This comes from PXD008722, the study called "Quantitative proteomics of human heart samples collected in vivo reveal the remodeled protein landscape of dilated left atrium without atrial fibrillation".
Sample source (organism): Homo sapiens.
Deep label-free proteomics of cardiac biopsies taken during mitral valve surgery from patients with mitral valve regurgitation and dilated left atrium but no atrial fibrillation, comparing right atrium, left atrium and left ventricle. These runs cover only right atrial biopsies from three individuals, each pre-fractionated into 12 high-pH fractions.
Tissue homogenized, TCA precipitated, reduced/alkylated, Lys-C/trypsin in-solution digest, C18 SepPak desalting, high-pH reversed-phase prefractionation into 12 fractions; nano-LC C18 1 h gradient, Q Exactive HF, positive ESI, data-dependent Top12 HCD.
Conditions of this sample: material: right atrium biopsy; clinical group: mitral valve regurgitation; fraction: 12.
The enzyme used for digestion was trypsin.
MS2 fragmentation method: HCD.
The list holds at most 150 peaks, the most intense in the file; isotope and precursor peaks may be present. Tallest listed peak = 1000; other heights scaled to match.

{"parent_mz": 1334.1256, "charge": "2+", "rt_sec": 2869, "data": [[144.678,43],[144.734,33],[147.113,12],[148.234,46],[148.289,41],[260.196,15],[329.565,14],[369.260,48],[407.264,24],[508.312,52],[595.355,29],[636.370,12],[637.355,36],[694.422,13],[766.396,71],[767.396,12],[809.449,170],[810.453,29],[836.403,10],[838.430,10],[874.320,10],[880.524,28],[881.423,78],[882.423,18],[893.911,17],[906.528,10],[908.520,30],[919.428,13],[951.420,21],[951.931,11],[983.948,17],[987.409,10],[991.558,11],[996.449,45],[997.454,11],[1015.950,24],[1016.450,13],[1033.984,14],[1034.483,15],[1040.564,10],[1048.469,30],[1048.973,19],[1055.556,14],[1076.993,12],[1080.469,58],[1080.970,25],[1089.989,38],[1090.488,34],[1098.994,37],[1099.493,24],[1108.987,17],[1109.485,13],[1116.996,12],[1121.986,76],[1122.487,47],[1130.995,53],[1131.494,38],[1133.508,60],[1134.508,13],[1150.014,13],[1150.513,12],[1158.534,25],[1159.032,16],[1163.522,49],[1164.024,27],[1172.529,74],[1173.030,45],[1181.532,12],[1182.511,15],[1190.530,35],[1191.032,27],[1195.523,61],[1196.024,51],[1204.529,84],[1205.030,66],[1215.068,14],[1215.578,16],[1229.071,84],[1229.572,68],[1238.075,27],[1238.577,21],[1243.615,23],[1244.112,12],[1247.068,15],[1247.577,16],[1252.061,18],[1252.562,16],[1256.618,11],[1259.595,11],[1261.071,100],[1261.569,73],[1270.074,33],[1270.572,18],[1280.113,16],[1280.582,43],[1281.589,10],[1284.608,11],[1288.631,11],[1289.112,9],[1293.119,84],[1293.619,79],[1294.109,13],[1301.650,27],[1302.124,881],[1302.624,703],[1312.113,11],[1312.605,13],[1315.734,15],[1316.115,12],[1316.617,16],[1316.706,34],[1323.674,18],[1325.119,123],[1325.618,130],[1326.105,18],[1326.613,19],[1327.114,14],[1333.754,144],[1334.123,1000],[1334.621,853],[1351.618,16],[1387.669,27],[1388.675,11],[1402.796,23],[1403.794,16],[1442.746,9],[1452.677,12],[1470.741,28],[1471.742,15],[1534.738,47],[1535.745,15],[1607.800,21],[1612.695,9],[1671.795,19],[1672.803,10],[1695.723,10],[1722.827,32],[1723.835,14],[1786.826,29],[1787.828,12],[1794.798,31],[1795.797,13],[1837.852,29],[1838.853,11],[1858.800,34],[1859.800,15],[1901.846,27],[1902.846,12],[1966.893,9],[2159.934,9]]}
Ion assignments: y1 (147.11), y2 (260.20), y3 (407.26), y4 (508.31), y5 (637.36), y6 (766.40), y7 (881.42), y8 (996.45), y9 (1133.51), y10 (1280.58), y11 (1351.62), y13 (1612.70), y15 (1858.80), y16^2+ (987.41), b3 (369.26), b5 (595.36), b6 (694.42), b7 (809.45), b8 (908.52), b9 (1055.56), b12 (1387.67), b13 (1534.74), b14 (1671.80), b14^2+ (836.40), b15 (1786.83), b15^2+ (893.91), b16 (1901.85), b16^2+ (951.42), b17^2+ (1015.95), b18 (2159.93), b18^2+ (1080.47), b19^2+ (1131.00), b20^2+ (1204.53), b21^2+ (1261.07), y14-CH4SO (1695.72), y15-CH4SO (1794.80), b9-CH4SO (991.56), b12-CH4SO (1323.67), b13-CH4SO (1470.74), b14-CH4SO (1607.80), b15-CH4SO (1722.83), b16-CH4SO (1837.85), b17-CH4SO (1966.89), b19-H2O^2+ (1121.99), b20-H2O^2+ (1195.52), b21-H2O^2+ (1252.06), a8 (880.52), p-CH4SO^2+ (1302.12), p-H2O^2+ (1325.12), p^2+ (1334.12), y6 iso1 (767.40), b7 iso1 (810.45), y7 iso1 (882.42), y8 iso1 (997.45), b17^2+ iso1 (1016.45), b18^2+ iso1 (1080.97), b19-H2O^2+ iso1 (1122.49), b19^2+ iso1 (1131.49), y9 iso1 (1134.51), b20-H2O^2+ iso1 (1196.02), b20^2+ iso1 (1205.03), b21-H2O^2+ iso1 (1252.56), b21^2+ iso1 (1261.57), y10 iso1 (1281.59), p-CH4SO^2+ iso1 (1302.62), p-H2O^2+ iso1 (1325.62), p^2+ iso1 (1334.62), b12 iso1 (1388.68), b13-CH4SO iso1 (1471.74), b13 iso1 (1535.75), b14 iso1 (1672.80), b15-CH4SO iso1 (1723.84), b15 iso1 (1787.83), y15-CH4SO iso1 (1795.80), b16-CH4SO iso1 (1838.85), y15 iso1 (1859.80), b16 iso1 (1902.85)
Sequences that fit:
  LVRPEVDVM(+15.99)C(+57.02)TAFHDN(+0.98)EETFLK - very strong
Mods: oxidation on M9, carbamidomethylation on C10 and deamidation on N16
Calculated monoisotopic mass: 2666.2356 Da
Bonds covered: 17 of 21
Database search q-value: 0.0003
Protein: Albumin (ALB, P02768)
Species: Homo sapiens